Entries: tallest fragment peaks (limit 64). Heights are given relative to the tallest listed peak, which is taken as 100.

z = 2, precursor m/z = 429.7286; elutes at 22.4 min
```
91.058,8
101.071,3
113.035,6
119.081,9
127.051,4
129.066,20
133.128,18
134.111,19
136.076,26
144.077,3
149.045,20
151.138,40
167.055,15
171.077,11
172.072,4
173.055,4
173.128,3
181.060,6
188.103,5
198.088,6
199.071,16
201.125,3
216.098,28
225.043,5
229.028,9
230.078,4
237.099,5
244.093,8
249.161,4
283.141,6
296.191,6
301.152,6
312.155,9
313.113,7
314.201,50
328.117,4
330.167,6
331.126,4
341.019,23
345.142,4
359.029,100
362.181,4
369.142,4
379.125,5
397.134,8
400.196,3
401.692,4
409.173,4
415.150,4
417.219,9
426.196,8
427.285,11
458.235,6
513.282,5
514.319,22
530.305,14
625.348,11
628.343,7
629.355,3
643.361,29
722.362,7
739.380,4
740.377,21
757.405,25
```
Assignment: TNESLYK(+4)
Conf.: 99%
Also possible: nothing close
Mods: a SILAC label on K7
Elemental formula: C37H55[2H]4N9O14
Precursor error: -0.7 ppm
Share of listed intensity explained: 51%
From protein: Serine protease FAM111B (FAM111B, Q6SJ93)
Protein positions: 697-703
Organism: Homo sapiens
Precursor neutral mass: 857.443 Da
Order not fixed by the main ion series: none
Interpreted peaks:
151.138 y1 +K(+4)
314.201 y2 +Y
427.285 y3 +L
514.319 y4 +S
643.361 y5 +E
757.405 y6 +N
216.098 b2 +TN
345.142 b3 +E
133.128 y1-H2O
134.111 y1-NH3
296.191 y2-H2O
625.348 y5-H2O
740.377 y6-NH3
198.088 b2-H2O
199.071 b2-NH3
328.117 b3-NH3
415.150 b4-NH3
188.103 a2
173.128 internal SL-CO
201.125 internal SL
244.093 internal NE
312.155 internal ESL-H2O
313.113 internal NES-H2O
330.167 internal ESL
331.126 internal NES
136.076 immonium Y

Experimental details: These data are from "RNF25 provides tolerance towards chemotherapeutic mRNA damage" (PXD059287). Sample from Homo sapiens. Conditions of this sample: strain: HAP1; material: cells; dose: 5 µM; time: 4 hours; extract: diGly (ubiquitin remnant) peptide enrichment. The digest was prepared with trypsin. Which instrument and fragmentation? Q Exactive Plus and HCD.